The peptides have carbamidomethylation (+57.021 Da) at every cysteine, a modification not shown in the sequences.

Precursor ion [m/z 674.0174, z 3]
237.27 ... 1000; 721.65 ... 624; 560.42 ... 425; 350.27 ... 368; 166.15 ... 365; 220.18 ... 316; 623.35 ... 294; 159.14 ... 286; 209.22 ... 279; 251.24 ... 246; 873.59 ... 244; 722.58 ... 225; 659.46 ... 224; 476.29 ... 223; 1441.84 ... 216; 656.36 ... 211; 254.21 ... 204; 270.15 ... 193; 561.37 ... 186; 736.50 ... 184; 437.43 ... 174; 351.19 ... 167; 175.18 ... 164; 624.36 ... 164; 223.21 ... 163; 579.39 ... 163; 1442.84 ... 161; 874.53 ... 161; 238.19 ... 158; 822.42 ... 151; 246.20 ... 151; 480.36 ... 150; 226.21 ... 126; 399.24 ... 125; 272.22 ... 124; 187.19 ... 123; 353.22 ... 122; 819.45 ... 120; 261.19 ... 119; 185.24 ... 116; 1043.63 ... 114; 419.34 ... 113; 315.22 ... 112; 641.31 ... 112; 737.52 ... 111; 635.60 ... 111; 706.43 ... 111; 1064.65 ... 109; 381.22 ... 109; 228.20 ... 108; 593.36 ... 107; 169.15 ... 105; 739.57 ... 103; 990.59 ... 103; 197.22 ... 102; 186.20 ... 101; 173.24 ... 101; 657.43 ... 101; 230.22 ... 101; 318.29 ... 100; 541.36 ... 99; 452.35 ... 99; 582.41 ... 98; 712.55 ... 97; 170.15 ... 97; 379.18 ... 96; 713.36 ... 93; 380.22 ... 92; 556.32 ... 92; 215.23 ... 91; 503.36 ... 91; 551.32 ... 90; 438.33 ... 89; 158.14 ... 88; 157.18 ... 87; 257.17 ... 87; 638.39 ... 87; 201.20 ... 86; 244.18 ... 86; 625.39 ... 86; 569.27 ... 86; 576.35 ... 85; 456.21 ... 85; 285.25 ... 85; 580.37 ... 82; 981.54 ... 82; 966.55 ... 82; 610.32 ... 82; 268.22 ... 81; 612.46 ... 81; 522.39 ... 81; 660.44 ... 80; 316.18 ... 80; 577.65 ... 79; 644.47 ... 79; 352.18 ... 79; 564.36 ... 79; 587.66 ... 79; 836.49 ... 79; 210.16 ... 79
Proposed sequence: VHLTGAPGDEGIHLFGTGNK - firm
PTMs: none | Elemental formula: C89H138N26O28 | Theoretical neutral mass: 2019.0174 Da | Precursor mass error: +6.4 ppm | Intensity explained: 36% | Bonds covered: 13 of 19 | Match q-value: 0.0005 | Observed mass: 2019.030 Da
Peak annotations: 209.22 -> a2 | 226.21 -> b4^2 | 237.27 -> b2 | 244.18 -> y2-NH3 | 261.19 -> y2 | 318.29 -> y3 | 350.27 -> b3 | 419.34 -> y4 | 437.43 -> y8^2 | 476.29 -> y5 | 480.36 -> a5 or b10-H2O^2 | 522.39 -> y10^2 | 579.39 -> b6 | 580.37 -> b6+i | 587.66 -> b18^3 | 623.35 -> y6 | 644.47 -> y12^2 | 721.65 -> y14^2 | 736.50 -> y7 | 737.52 -> y7+i | 873.59 -> y8 | 874.53 -> y8+i | 1043.63 -> y10 | 1441.84 -> y14 | 1442.84 -> y14+i

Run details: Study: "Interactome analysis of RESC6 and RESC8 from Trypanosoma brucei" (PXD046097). Sample source (organism): Trypanosoma brucei. Recorded for this sample: strain: procyclic form 29-13; material: mitochondrial extract; extract: streptavidin pulldown of biotinylated proteins; genotype: RESC8-TurboID, RESC14 RNAi. The proteins were cleaved with trypsin. Data were collected with HCD fragmentation on Orbitrap Fusion Lumos. The fragment scans are low resolution (about ±0.5 m/z).